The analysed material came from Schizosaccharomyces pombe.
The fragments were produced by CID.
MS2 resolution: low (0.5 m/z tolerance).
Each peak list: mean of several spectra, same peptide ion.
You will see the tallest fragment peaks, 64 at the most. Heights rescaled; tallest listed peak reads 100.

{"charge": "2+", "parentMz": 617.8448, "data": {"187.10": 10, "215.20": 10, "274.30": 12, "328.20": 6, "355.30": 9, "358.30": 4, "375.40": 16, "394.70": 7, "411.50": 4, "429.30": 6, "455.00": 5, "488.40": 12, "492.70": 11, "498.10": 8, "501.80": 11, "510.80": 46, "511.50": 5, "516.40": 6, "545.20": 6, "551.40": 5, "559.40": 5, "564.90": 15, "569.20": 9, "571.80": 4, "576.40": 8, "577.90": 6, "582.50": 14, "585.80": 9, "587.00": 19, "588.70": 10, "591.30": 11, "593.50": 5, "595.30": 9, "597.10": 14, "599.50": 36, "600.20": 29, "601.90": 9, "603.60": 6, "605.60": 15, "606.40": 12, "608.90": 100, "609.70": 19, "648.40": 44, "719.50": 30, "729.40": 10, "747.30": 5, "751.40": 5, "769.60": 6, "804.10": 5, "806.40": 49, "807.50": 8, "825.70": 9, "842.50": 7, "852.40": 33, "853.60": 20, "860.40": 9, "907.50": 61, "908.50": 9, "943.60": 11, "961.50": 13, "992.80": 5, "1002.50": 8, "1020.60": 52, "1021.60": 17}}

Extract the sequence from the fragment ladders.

The precursor at m/z 617.8448, charge 2+, has a neutral mass of 1233.675 Da.

With water plus a proton (19.018) as the starting point, the y ladder from the C-terminus reads:
y2 274.30: +255.28 = a gap consistent with R + V
y3 375.40: +101.10 = T
y4 488.40: +113.00 = L/I
y? 648.40: +160.00 = a gap consistent with C + G
y? 719.50: +71.10 = A
y? 806.40: +86.90 = S
y? 907.50: +101.10 = T
y? 1020.60: +113.10 = L/I
What is left from the last y ion to MH+: 214.08 = a gap consistent with D + V, or L/I + T

In the b series, reading runs from the N-terminus and begins at a proton (1.007):
b2 215.20: +214.19 = a gap consistent with D + V, or L/I + T
b3 328.20: +113.00 = L/I
b4 429.30: +101.10 = T
b5 516.40: +87.10 = S
b7 747.30: +230.90 = a gap consistent with C + K/Q
b8 860.40: +113.10 = L/I
b9 961.50: +101.10 = T
(MH+ - H2O) less the final b ion: 255.17 = a gap consistent with R + V

The steps fix [214.19]LTSA[160.00]LT[255.28], where a mass stands for residues that they leave open. Read L as L or I.

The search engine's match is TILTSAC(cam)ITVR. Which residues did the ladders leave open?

The gap of 214.19 is TI, calculated 214.132.
The gap of 160.00 is C(cam), calculated 160.031.
The gap of 255.28 is VR, calculated 255.170.
The whole peptide comes to 1233.675 Da, against 1233.675 measured.

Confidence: firm, 99%
Assignments: 274.30 -> y2; 375.40 -> y3; 488.40 -> y4; 648.40 -> y5; 719.50 -> y6; 806.40 -> y7; 907.50 -> y8; 1020.60 -> y9; 510.80 -> y9^2+; 215.20 -> b2; 328.20 -> b3; 429.30 -> b4; 516.40 -> b5; 747.30 -> b7; 860.40 -> b8; 961.50 -> b9; 358.30 -> y3-17; 1002.50 -> y9-18; 411.50 -> b4-18; 729.40 -> b7-18; 842.50 -> b8-18; 943.60 -> b9-18; 187.10 -> a2; 559.40 -> a6; 608.90 -> p-18^2+; 807.50 -> y7 isotope; 908.50 -> y8 isotope; 1021.60 -> y9 isotope